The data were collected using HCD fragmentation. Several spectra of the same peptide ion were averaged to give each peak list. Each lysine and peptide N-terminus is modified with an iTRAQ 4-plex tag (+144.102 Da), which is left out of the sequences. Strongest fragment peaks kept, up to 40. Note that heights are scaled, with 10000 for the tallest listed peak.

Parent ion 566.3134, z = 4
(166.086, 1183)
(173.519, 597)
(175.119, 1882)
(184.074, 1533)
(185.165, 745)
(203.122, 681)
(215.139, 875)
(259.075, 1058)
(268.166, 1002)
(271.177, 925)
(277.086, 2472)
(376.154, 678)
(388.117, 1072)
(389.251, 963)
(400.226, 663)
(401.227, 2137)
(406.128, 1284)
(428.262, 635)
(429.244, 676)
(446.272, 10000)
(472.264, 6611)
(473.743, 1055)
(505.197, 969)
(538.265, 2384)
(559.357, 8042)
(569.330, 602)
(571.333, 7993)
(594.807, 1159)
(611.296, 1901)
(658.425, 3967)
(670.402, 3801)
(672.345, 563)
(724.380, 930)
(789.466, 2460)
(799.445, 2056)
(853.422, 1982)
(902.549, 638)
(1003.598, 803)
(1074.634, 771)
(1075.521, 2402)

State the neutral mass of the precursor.
Using (m/z − 1.00728) × 4, the mass is 2261.224 Da.

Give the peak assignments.
175.119 y1
215.139 int. TL
259.075 int. EM[Oxidation]-H2O
271.177 y2-NH3
277.086 int. EM[Oxidation]
376.154 int. VEM[Oxidation]
388.117 int. EM[Oxidation]E-H2O
389.251 y3
401.227 b3
406.128 int. EM[Oxidation]E
428.262 y4-H2O
429.244 y4-NH3
446.272 y4
472.264 b4
505.197 int. VEM[Oxidation]E
559.357 y5
571.333 b5
658.425 y6
670.402 b6
789.466 y7
799.445 b7
902.549 y8
1003.598 y9
1074.634 y10
1075.521 b9

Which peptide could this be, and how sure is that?
ANAAVVEM[Oxidation]ELATLMVIGTLR (confidence 99%)